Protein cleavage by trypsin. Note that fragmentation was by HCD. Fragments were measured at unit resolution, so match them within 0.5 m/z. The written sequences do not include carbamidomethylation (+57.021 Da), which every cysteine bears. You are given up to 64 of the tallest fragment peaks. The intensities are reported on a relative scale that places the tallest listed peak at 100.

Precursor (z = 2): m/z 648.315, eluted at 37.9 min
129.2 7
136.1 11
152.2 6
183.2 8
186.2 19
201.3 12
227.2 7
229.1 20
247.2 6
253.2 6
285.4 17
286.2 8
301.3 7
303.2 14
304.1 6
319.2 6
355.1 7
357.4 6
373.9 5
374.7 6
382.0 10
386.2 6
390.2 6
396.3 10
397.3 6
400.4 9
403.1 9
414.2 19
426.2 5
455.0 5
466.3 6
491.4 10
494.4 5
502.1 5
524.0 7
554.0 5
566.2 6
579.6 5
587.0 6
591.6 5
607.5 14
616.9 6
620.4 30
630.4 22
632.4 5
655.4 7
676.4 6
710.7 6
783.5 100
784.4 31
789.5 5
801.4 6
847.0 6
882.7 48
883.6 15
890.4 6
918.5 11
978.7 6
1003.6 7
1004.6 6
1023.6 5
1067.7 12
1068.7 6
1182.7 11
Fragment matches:
ion	m/z
imm Y	136.1
a2+	201.3
b2+	229.1
y3-H2O+	285.4
y3+	303.2
a4+	386.2
y4+	390.2
b4-H2O+	396.3
b4+	414.2
y5+	491.4
y6+	620.4
b6+	676.4
y7+	783.5
y7+ M+1	784.4
y8+	882.7
y8+ M+1	883.6
y10+	1067.7
y10+ M+1	1068.7
y11+	1182.7
First choice: LN(deam)GQVYETSAGR (firm)
Elemental formula: C54H86N16O21 | Monoisotopic mass: 1294.6153 Da | Share of listed intensity explained: 54% | Bonds covered: 8 of 11 | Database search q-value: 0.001 | Taxon: Deinococcus radiodurans